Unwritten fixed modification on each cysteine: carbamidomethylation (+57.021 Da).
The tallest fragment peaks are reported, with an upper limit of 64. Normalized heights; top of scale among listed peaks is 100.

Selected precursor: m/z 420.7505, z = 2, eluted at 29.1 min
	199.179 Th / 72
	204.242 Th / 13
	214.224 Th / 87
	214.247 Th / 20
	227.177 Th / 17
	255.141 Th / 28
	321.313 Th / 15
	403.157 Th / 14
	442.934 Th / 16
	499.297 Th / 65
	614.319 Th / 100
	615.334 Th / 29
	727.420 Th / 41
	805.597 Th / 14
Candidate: ILDVQPR, probability 95%
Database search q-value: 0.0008 | Protein: ATP synthase subunit b-delta (atpFH, P9WPV3) | Position in protein: 302-308 | Species: Mycobacterium tuberculosis | Observed mass: 839.486 Da
Peak assignments:
614.32: y5
199.18: a2
499.30: y4
727.42: y6
255.14: y2-17
227.18: b2

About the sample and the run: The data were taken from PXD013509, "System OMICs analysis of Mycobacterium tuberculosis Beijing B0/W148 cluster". Biological source: Mycobacterium tuberculosis. Cells grown statically in Middlebrook 7H9 with OADC, bead-beating lysis, SDS/DTT, 1D SDS-PAGE, in-gel trypsin digestion (fractionated or total load), C18 cleanup; nano-LC C18 with Q Exactive HF, data-dependent top-25 HCD. Experimental condition: material: cells; medium: Middlebrook 7H9 with OADC; extract: whole-cell lysate, in-gel trypsin digest. Protease for the digest: trypsin.